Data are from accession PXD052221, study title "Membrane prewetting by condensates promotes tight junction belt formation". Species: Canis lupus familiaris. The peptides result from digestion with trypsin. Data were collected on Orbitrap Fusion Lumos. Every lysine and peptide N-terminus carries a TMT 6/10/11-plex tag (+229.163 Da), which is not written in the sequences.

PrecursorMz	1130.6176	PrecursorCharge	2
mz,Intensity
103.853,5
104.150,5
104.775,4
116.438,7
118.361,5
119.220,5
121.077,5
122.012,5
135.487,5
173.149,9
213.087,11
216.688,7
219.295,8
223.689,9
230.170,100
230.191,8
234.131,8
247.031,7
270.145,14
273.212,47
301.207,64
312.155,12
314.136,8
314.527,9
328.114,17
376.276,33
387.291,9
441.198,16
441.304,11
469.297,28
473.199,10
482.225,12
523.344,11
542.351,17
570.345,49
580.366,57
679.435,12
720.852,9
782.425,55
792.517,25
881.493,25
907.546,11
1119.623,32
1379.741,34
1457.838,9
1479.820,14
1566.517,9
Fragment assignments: {"230.170": "cleaved tag", "301.207": "b1", "580.366": "y3", "782.425": "b6", "570.345": "b4", "273.212": "a1", "1379.741": "y10", "376.276": "y1", "1119.623": "y8", "469.297": "b3", "792.517": "y5", "881.493": "b7", "328.114": "internal PDD", "542.351": "a4", "441.198": "internal PDDL", "270.145": "internal PAT", "482.225": "internal PATPD", "312.155": "internal PDV", "679.435": "y4", "907.546": "y6", "213.087": "internal PD", "523.344": "y2", "441.304": "a3", "473.199": "internal PYPD", "314.136": "internal TPD"}
Best candidate: APATPDVPYPDDLVGFK (prob. 99%)
Chemical formula: C100[13C]8H164N20[15N]2O30
Calculated monoisotopic mass: 2259.2193 Da
Error: +0.6 ppm
Intensity explained: 82%
Bonds covered: 12 of 16
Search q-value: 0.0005
Measured neutral mass: 2259.221 Da